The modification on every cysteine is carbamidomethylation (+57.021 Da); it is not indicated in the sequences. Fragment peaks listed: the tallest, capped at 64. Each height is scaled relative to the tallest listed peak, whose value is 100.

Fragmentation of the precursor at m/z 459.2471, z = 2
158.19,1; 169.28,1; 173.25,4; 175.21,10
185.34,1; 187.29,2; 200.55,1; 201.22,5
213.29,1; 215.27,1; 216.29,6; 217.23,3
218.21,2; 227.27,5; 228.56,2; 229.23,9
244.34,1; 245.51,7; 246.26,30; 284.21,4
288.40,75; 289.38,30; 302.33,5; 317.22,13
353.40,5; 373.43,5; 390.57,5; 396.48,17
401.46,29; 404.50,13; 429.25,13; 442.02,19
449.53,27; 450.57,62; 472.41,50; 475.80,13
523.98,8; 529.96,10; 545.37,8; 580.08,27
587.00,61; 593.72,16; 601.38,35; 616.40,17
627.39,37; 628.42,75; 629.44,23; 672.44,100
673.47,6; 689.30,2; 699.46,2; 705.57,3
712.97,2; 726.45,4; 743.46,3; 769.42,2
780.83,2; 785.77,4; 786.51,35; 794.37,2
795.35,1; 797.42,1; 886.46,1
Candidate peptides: {"MNAEAIIR": 0.99}
Modified residues: none
Mass error: -0.4 ppm
Intensity explained: 49%
Bonds covered: 7 of 7
Measured neutral mass: 916.480 Da
Peak annotations:
158.19,1 = n/a; 169.28,1 = n/a; 173.25,4 = n/a; 175.21,10 = y1+
185.34,1 = n/a; 187.29,2 = n/a; 200.55,1 = n/a; 201.22,5 = n/a
213.29,1 = n/a; 215.27,1 = n/a; 216.29,6 = n/a; 217.23,3 = n/a
218.21,2 = n/a; 227.27,5 = n/a; 228.56,2 = n/a; 229.23,9 = b2-NH3+
244.34,1 = n/a; 245.51,7 = n/a; 246.26,30 = b2+; 284.21,4 = n/a
288.40,75 = y2+; 289.38,30 = n/a; 302.33,5 = n/a; 317.22,13 = b3+
353.40,5 = n/a; 373.43,5 = n/a; 390.57,5 = n/a; 396.48,17 = n/a
401.46,29 = y3+; 404.50,13 = n/a; 429.25,13 = b4-NH3+; 442.02,19 = n/a
449.53,27 = n/a; 450.57,62 = parent-H2O++; 472.41,50 = y4+; 475.80,13 = n/a
523.98,8 = n/a; 529.96,10 = n/a; 545.37,8 = n/a; 580.08,27 = n/a
587.00,61 = n/a; 593.72,16 = n/a; 601.38,35 = y5+; 616.40,17 = n/a
627.39,37 = n/a; 628.42,75 = n/a; 629.44,23 = n/a; 672.44,100 = y6+
673.47,6 = y6+ isotope; 689.30,2 = n/a; 699.46,2 = n/a; 705.57,3 = n/a
712.97,2 = n/a; 726.45,4 = b7-NH3+; 743.46,3 = b7+; 769.42,2 = y7-NH3+
780.83,2 = n/a; 785.77,4 = n/a; 786.51,35 = y7+; 794.37,2 = n/a
795.35,1 = n/a; 797.42,1 = n/a; 886.46,1 = n/a

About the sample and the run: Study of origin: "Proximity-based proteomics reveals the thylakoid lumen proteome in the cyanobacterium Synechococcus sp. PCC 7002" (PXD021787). The study's record names Synechococcus sp. and Picosynechococcus sp. PCC 7002. The sample: strain: PCC 7002; material: cells; medium: A+ medium, 37 °C, continuous light; treatment: biotin-phenol 2.5 mM 30 min then H2O2 10 mM 1 min (APEX2 labelling); extract: streptavidin enrichment of biotinylated proteins, on-bead trypsin digest. Digestion protease: trypsin. Analysis was carried out on Q Exactive HF-X. Fragment masses are of low resolution, good to about 0.5 m/z.